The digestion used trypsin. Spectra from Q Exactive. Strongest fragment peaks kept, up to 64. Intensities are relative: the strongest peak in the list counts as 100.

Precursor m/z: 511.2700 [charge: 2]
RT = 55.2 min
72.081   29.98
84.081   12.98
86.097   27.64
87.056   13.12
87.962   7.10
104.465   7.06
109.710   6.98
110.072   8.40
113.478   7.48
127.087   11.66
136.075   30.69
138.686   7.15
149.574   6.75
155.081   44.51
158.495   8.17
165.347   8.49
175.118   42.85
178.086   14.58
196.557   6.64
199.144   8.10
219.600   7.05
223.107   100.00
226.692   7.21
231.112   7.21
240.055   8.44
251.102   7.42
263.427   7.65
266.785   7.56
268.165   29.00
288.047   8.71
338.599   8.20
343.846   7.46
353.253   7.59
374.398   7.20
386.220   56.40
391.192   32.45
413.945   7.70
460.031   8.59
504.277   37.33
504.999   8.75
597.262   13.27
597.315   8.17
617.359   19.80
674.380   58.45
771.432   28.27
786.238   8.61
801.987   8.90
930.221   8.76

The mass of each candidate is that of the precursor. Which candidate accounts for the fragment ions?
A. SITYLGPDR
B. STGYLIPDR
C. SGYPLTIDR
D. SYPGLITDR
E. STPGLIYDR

Which one? D, SYPGLITDR.

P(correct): 0.99
Ion assignments: 86.097 imm L/I | 127.087 PG-CO internal | 136.075 imm Y | 155.081 PG internal | 175.118 y1 | 223.107 a2 | 251.102 b2 | 268.165 PGL internal | 386.220 y7²⁺ | 391.192 y3 | 504.277 y4 | 617.359 y5 | 674.380 y6 | 771.432 y7